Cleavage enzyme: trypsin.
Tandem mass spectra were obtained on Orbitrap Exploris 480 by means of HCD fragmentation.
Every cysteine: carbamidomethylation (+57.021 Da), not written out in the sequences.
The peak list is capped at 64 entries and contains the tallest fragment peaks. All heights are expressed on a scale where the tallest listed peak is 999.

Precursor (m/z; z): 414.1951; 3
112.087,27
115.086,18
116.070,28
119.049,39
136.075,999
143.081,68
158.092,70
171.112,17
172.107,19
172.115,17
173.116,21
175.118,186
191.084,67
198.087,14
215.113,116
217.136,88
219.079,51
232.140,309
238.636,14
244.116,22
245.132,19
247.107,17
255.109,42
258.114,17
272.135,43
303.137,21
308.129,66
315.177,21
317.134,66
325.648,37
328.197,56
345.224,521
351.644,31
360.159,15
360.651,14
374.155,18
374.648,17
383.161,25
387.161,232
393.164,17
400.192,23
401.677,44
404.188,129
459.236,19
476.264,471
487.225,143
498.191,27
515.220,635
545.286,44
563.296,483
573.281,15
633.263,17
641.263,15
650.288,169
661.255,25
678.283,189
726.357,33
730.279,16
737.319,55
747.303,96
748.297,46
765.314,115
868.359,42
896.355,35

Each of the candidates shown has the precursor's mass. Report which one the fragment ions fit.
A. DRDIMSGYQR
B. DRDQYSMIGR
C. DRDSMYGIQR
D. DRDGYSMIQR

Choice B (DRDQYSMIGR). b and y ions matched: 3 for A, 16 for B, 3 for C and 3 for D.

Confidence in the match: 0.99
Annotated peaks: 112.09 (immonium R-NH3) | 136.08 (immonium Y) | 158.09 (y1-NH3) | 171.11 (int(IG)) | 173.12 (y3++) | 175.12 (y1) | 191.08 (int(SM-CO)) | 215.11 (y2-NH3) | 217.14 (int(MI-CO)) | 219.08 (int(SM)) | 232.14 (y2) | 238.64 (y4++) | 245.13 (int(MI)) | 255.11 (b2-NH3) | 258.11 (b4++) | 272.14 (b2) | 328.20 (y3-NH3) | 345.22 (y3) | 374.16 (b6-H2O++) | 374.65 (b6-NH3++) | 383.16 (b6++) | 387.16 (b3) | 400.19 (int(RDQ)) | 459.24 (y4-NH3) | 476.26 (y4) | 487.23 (a4) | 498.19 (b4-NH3) | 515.22 (b4) | 545.29 (y5-H2O) | 563.30 (y5) | 650.29 (a5) | 661.26 (b5-NH3) | 678.28 (b5) | 726.36 (y6) | 737.32 (a6) | 747.30 (b6-H2O) | 765.31 (b6) | 868.36 (a7) | 896.36 (b7)